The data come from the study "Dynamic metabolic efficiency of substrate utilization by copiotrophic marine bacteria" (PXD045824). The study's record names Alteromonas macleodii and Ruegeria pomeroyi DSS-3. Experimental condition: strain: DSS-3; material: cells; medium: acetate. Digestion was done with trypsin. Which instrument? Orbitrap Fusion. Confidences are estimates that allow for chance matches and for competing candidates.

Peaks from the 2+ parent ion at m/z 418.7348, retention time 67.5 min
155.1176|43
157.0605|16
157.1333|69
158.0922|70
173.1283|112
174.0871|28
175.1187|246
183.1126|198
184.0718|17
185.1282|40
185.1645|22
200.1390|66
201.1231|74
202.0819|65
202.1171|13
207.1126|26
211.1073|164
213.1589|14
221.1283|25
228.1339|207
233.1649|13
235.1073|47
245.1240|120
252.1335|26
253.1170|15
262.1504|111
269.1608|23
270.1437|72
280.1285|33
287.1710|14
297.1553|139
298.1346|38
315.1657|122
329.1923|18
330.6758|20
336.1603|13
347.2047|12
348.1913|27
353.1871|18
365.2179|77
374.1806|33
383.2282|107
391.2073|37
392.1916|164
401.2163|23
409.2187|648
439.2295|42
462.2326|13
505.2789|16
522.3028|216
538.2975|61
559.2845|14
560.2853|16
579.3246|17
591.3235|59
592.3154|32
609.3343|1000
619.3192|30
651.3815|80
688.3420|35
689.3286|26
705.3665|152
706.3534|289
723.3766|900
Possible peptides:
* INSIFSR - high, 99%
Chemical formula: C37H61N11O11 | Precursor error: -0.2 ppm | Matched intensity: 83% | Cleavages seen: 6 of 6 | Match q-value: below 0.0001 | Protein: Acetyl-coenzyme A carboxylase carboxyl transferase subunit beta (accD, Q5LLV4) | Residues: 12-18 | Residues whose order the peaks leave open: none
Ion assignments:
155.1176|43 ?
157.0605|16 ?
157.1333|69 ?
158.0922|70 y(1)-NH3
173.1283|112 internal SI-CO
174.0871|28 internal NS-CO
175.1187|246 y(1)
183.1126|198 internal SI-H2O
184.0718|17 internal NS-H2O
185.1282|40 ?
185.1645|22 ?
200.1390|66 a(2)
201.1231|74 internal SI
202.0819|65 internal NS
202.1171|13 ?
207.1126|26 internal FS-CO
211.1073|164 b(2)-NH3
213.1589|14 ?
221.1283|25 ?
228.1339|207 b(2)
233.1649|13 ?
235.1073|47 internal FS
245.1240|120 y(2)-NH3
252.1335|26 ?
253.1170|15 ?
262.1504|111 y(2)
269.1608|23 ?
270.1437|72 ?
280.1285|33 ?
287.1710|14 a(3)
297.1553|139 b(3)-H2O
298.1346|38 ?
315.1657|122 b(3)
329.1923|18 ?
330.6758|20 ?
336.1603|13 ?
347.2047|12 ?
348.1913|27 internal SIF
353.1871|18 y(6)-H2O++
365.2179|77 ?
374.1806|33 ?
383.2282|107 ?
391.2073|37 y(3)-H2O
392.1916|164 y(3)-NH3
401.2163|23 ?
409.2187|648 y(3)
439.2295|42 ?
462.2326|13 internal NSIF
505.2789|16 y(4)-NH3
522.3028|216 y(4)
538.2975|61 ?
559.2845|14 ?
560.2853|16 ?
579.3246|17 ?
591.3235|59 y(5)-H2O
592.3154|32 ?
609.3343|1000 y(5)
619.3192|30 ?
651.3815|80 ?
688.3420|35 ?
689.3286|26 ?
705.3665|152 y(6)-H2O
706.3534|289 y(6)-NH3
723.3766|900 y(6)